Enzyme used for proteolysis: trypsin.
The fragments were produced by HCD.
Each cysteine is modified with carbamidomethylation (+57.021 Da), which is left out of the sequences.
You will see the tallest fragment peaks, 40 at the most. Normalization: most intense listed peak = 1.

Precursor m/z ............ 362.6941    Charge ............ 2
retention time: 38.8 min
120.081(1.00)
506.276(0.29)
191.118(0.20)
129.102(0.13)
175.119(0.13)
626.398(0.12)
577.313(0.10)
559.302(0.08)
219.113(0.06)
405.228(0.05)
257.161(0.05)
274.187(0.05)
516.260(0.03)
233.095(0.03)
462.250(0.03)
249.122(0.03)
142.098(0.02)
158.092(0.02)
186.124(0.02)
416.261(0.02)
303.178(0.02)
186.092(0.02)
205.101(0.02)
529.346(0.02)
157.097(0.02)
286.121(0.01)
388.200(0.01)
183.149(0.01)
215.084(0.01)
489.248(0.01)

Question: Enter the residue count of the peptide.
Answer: The peptide is 6 residues long.

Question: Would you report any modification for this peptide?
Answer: No reportable modification.

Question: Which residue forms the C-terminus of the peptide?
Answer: That is arginine (R).

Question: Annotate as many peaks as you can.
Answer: 175.119 = y(1), 274.187 = y(2), 405.228 = y(3), 506.276 = y(4), 577.313 = y(5), 219.113 = b(2), 158.092 = y(1)-NH3, 257.161 = y(2)-NH3, 388.200 = y(3)-NH3, 489.248 = y(4)-NH3, 559.302 = y(5)-H2O, 191.118 = a(2), 205.101 = int. TM-CO, 215.084 = int. TM-H2O, 233.095 = int. TM, 120.081 = immonium F

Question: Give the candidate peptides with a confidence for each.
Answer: FATMVR
Confidence: firm

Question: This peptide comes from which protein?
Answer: Sphingosine 1-phosphate receptor 4 (S1PR4, O95977), residues 144 to 149.

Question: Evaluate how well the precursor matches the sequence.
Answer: Against the calculated m/z of 362.6942, the error is -0.2 ppm.